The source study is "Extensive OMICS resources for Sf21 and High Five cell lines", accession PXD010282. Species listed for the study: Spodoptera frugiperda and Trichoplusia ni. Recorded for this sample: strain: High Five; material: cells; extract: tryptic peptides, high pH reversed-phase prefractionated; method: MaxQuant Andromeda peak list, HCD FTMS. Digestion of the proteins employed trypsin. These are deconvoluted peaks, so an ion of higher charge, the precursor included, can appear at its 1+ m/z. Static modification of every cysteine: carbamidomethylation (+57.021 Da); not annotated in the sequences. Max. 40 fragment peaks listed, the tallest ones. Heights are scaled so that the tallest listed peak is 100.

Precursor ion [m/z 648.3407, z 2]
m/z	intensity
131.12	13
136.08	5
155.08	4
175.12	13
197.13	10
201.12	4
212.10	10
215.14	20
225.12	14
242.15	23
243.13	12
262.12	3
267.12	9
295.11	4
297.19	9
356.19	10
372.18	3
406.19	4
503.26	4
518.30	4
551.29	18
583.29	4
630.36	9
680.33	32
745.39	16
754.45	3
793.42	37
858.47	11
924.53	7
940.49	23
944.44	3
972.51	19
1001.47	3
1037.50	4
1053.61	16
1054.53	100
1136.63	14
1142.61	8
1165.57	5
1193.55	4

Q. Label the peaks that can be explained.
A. y1 +R = 175.12, y5 = 551.29, y6 +E = 680.33, y7 +I = 793.42, y8 +F = 940.49, y9 +N = 1054.53, b2 +IQ = 242.15, b3 +N = 356.19, b4 +F = 503.26, b6 +IE = 745.39, y9-NH3 = 1037.50, y10-NH3 = 1165.57, y10-NH3 2+ = 583.29, b2-NH3 = 225.12, int. IE-CO = 215.14, int. IE = 243.13, int. NF = 262.12

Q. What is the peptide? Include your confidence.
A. IQNFIEATGFR (prob. 0.99)

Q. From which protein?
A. Gamma-tubulin complex component (LOC113504168, A0A7E5WPR2, Trichoplusia ni), residues 49 to 59.

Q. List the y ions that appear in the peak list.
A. y1, y5, y6, y7, y8 and y9.